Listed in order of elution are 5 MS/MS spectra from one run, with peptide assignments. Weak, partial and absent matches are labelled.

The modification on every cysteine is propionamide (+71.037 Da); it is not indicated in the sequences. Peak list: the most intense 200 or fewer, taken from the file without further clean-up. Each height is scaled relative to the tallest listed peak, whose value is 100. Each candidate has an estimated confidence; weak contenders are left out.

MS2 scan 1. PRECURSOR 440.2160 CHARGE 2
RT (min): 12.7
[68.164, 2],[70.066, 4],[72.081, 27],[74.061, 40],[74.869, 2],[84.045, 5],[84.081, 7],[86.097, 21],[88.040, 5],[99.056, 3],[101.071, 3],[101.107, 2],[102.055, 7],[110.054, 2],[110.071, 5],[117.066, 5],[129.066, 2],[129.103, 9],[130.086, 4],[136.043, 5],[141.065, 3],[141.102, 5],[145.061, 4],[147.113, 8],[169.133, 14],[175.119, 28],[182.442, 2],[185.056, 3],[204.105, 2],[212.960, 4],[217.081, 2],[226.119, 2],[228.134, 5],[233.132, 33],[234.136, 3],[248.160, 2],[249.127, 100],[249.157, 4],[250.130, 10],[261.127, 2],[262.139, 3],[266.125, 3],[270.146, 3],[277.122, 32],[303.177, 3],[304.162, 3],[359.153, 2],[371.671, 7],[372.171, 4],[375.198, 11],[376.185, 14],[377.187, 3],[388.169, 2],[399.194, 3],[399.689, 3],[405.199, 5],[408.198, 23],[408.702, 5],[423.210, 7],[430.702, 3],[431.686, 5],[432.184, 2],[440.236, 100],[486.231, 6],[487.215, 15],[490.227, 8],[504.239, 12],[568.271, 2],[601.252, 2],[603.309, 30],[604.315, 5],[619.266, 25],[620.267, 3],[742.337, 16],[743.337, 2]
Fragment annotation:
147.113 → y1+
262.139 → y2+
603.309 → y5+
277.122 → b2+
376.185 → b3+
504.239 → b4+
129.103 → y1-H2O+
130.086 → y1-NH3+
359.153 → y3-NH3+
486.231 → b4-H2O+
487.215 → b4-NH3+
136.043 → a1+
249.127 → a2+
228.134 → int(VQ)
72.081 → imm V
84.045 → imm Q-NH3
84.081 → imm K-NH3
86.097 → imm L/I
88.040 → imm D
101.071 → imm Q
101.107 → imm K
250.130 → a2+ isotope
377.187 → b3+ isotope
604.315 → y5+ isotope
Top candidate: M(diox)LVQNDK - good
Organism: Bos taurus

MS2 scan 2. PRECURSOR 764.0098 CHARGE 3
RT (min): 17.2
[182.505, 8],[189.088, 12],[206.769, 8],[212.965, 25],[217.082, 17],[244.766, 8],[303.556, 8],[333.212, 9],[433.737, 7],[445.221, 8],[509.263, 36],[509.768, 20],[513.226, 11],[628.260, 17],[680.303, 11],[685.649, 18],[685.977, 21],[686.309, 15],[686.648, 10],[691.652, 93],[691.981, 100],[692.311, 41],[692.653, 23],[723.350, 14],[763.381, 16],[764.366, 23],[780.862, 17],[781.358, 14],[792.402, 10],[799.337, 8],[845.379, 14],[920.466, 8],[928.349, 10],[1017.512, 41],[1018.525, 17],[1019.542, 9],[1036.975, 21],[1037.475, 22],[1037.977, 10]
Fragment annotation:
333.212 → y3+
792.402 → y7+
920.466 → y8+
1017.512 → y9+
509.263 → y9++
723.350 → y13++
780.862 → y14++
845.379 → y15++
1036.975 → y19++
691.652 → y19+++
217.082 → b2+
445.221 → y4-NH3+
189.088 → a2+
513.226 → int(PGTQE)
628.260 → int(PGTQEN(deam))
509.768 → y9++ isotope
691.981 → y19+++ isotope
692.311 → y19+++ 2nd isotope
781.358 → y14++ isotope
1037.475 → y19++ isotope
1037.977 → y19++ 2nd isotope
Top candidate: TDPGTQEN(deam)GNEQPQSDKESVK picked at isotope +1 - good
Organism: Bos taurus

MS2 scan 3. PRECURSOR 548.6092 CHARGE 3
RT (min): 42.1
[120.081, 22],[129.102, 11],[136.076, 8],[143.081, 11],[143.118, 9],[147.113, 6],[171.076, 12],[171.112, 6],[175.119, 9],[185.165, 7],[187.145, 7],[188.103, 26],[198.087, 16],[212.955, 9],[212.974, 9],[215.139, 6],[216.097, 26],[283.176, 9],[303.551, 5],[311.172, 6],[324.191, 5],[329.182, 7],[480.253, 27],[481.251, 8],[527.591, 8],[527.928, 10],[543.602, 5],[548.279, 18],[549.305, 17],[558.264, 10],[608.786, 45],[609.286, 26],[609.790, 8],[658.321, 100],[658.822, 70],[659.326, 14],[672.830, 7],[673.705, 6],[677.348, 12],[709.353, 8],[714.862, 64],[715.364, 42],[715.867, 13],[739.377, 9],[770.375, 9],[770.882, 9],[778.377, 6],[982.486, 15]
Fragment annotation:
175.119 → y1+
480.253 → y4+
558.264 → y9++
608.786 → y10++
658.321 → y11++
714.862 → y12++
216.097 → b2+
329.182 → b3+
198.087 → b2-H2O+
311.172 → b3-H2O+
188.103 → a2+
187.145 → int(TI-CO)
215.139 → int(TI)
120.081 → imm F
136.076 → imm Y
609.286 → y10++ isotope
609.790 → y10++ 2nd isotope
658.822 → y11++ isotope
659.326 → y11++ 2nd isotope
715.364 → y12++ isotope
715.867 → y12++ 2nd isotope
Top candidate: NTIVTSYNRN(deam)FTGR - fair / NTIVTSYN(deam)RNFTGR - speculative
Organism: Bos taurus

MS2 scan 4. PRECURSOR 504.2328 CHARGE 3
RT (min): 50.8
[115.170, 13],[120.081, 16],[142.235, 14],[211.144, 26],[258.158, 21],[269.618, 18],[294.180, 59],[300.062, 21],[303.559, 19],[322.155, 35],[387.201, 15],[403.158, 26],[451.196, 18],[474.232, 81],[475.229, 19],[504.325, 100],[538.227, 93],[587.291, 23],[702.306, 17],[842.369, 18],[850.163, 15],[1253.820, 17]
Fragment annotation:
322.155 → y2+
451.196 → y3+
538.227 → y4+
269.618 → y4++
258.158 → y2-CH4SO+
387.201 → y3-CH4SO+
474.232 → y4-CH4SO+
Top candidate: EELRDSLESEM(ox)R picked at isotope +1 - tentative

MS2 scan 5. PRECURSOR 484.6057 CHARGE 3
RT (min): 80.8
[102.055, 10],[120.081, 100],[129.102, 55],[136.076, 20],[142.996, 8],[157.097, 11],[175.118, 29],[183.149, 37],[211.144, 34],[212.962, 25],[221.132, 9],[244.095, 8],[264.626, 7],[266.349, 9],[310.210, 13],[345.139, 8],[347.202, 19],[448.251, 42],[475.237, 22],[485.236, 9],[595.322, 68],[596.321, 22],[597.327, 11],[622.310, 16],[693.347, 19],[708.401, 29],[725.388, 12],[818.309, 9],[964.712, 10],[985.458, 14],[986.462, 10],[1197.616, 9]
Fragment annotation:
175.118 → y1+
347.202 → y3+
448.251 → y4+
595.322 → y5+
708.401 → y6+
345.139 → b3+
725.388 → b7-H2O+
120.081 → imm F
596.321 → y5+ isotope
597.327 → y5+ 2nd isotope
Top candidate: TQDLATLLFTTAR picked at isotope +1 - good
Organism: Bos taurus

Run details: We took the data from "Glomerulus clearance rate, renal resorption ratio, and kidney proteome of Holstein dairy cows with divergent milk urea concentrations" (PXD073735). Sample from Bos taurus. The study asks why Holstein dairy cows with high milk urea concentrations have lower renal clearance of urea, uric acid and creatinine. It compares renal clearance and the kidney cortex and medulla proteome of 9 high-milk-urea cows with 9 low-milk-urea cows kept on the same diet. Recorded for this sample: strain: German Holstein; material: kidney cortex and medulla; medium: total mixed ration, 15% crude protein. Digestion protease: trypsin. Instrument for these spectra: Q Exactive HF.